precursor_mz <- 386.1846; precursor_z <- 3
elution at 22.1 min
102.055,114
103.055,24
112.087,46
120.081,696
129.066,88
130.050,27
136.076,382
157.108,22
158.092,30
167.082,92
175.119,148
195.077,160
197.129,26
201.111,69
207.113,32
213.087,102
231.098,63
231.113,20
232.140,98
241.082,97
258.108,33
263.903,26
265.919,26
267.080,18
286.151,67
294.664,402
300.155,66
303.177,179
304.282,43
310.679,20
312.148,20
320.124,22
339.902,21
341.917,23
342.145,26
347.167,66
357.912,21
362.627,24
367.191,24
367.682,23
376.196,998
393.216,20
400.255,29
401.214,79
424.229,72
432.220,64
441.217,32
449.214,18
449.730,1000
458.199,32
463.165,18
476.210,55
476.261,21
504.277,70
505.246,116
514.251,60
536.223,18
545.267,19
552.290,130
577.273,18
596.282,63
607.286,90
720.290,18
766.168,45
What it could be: {"EEFYREQR": 0.99}
Mods: none
Elemental formula: C50H73N15O17
Theoretical neutral mass: 1155.5309 Da
Bond coverage: 7 of 7
From protein: E3 ubiquitin-protein ligase RBBP6 (RBBP6, Q7Z6E9)
Protein positions: 639-646
Peak annotations:
102.06	a1
112.09	imm(R-17)
120.08	imm(F)
136.08	imm(Y)
157.11	y1-18
158.09	y1-17
175.12	y1
231.10	a2
241.08	b2-18
258.11	internal EQ
286.15	y2-17
294.66	y4^2+
300.16	y6^3+
303.18	y2
367.19	y5-18^2+
367.68	y5-17^2+
376.20	y5^2+
432.22	y3
441.22	y6-17^2+
449.21	internal YRE
449.73	y6^2+
505.25	y7-18^2+
514.25	y7^2+
577.27	internal YREQ
596.28	internal EFYR

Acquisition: Sample from Homo sapiens. Conditions of this sample: strain: U2OS; material: cells; method: Q Exactive HF; fraction: F0. Digestion of the proteins employed trypsin. The fragments were produced by HCD.